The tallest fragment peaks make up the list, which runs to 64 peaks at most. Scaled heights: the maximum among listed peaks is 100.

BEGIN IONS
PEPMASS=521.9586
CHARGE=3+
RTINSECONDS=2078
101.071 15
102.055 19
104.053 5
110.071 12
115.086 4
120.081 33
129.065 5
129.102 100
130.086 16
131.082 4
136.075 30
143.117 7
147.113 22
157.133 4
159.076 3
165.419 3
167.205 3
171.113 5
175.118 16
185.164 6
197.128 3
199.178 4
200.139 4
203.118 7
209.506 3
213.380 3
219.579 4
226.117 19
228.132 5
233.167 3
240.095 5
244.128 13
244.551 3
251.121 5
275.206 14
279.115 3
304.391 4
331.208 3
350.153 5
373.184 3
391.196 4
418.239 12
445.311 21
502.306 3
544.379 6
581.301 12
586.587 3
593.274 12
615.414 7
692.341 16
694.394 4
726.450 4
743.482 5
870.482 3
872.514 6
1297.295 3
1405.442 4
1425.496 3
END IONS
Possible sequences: {"DKFMAVEQAVGLKK": "secure"}
Modified residues: none; Chemical formula: C70H118N18O20S; Backbone bonds with an ion: 10 of 13; Protein: Solute-binding protein family 3/N-terminal domain-containing protein (PCOR1329_LOCUS68532, A0ABN9WNE2); Position in protein: 212-225; Observed mass: 1562.854 Da
Assignments: 129.102 (y1-H2O), 120.081 (immonium F), 147.113 (y1), 445.311 (y4), 226.117 (b2-H2O), 102.055 (immonium E), 130.086 (y1-NH3), 692.341 (b6), 101.071 (immonium Q), 275.206 (y2), 244.128 (b2), 593.274 (b5), 615.414 (y6), 544.379 (y5), 872.514 (y8), 104.053 (immonium M), 228.132 (int(AVG)), 350.153 (int(FMA)), 743.482 (y7), 726.450 (y7-NH3), 391.196 (b3), 373.184 (b3-H2O)

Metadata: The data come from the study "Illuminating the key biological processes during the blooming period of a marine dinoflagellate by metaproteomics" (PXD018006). Organism(s): Prorocentrum donghaiense. Trypsin digestion, Strata-X C18 desalting, high-pH reversed-phase fractionation into 10 fractions, each analysed twice by nano-LC-MS/MS on a Q Exactive HF, data-dependent top-30 acquisition, label-free. Recorded for this sample: material: cells (field phytoplankton); setting: coastal sea, dinoflagellate bloom area; extract: tryptic peptides, high-pH reversed-phase fraction. Enzyme used for proteolysis: trypsin. Precursors were fragmented using HCD; instrument: Q Exactive HF.